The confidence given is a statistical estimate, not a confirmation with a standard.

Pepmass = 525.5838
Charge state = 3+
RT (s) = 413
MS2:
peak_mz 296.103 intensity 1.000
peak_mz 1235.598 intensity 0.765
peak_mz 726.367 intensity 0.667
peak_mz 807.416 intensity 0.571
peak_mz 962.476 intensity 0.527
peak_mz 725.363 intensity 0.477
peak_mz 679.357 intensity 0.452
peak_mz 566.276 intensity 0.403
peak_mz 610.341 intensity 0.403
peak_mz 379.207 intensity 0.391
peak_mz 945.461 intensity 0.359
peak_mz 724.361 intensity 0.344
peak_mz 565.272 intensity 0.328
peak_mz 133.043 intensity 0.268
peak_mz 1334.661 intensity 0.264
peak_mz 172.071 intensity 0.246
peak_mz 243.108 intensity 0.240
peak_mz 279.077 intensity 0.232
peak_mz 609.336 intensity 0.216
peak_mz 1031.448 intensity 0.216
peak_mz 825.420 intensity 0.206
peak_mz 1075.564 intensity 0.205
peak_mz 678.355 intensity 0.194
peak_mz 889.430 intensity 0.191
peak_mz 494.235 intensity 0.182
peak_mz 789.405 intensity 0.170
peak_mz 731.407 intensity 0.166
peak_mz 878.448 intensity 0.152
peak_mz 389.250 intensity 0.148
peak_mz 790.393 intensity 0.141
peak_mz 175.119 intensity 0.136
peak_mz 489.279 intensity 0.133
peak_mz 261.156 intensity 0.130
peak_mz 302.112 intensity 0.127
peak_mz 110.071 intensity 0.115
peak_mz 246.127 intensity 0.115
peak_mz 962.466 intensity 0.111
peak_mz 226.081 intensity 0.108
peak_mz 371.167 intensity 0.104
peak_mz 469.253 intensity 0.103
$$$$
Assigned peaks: 261.156 -> y2 +NK | 469.253 -> y4 +AH | 825.420 -> y7 +DLQ | 962.476 -> y8 +H | 1075.564 -> y9 +I | 1235.598 -> y10 +C(cam) | 1334.661 -> y11 +V | 807.416 -> y7-H2O | 945.461 -> y8-NH3 | 110.071 -> imm H | 133.043 -> imm C(cam)
First choice: (pyro)-QEVC(cam)IHDLQAHNK
Probability correct: 0.99
Other contenders: none
Modifications: cyclisation to pyroglutamate on the N-terminus and carbamidomethylation on C4; Explained intensity: 31%; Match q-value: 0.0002; Measured neutral mass: 1573.730 Da; Order not fixed by the main ion series: Q1-E2, D7-Q9, A10-H11, N12-K13
Probably co-isolated: NGAQIADGFR, charge 2, m/z 524.76; its peaks: 172.071 -> b2 | 175.119 -> y1 | 243.108 -> b3 | 371.167 -> b4 | 379.207 -> y3 | 494.235 -> y4 | 565.272 -> y5 | 678.355 -> y6

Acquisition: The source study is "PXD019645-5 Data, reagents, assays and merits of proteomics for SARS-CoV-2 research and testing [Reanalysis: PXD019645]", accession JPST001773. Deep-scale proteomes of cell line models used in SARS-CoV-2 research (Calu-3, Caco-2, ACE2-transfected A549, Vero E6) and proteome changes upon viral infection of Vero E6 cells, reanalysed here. Digestion: trypsin. Measurements were performed with Orbitrap Fusion Lumos as the instrument.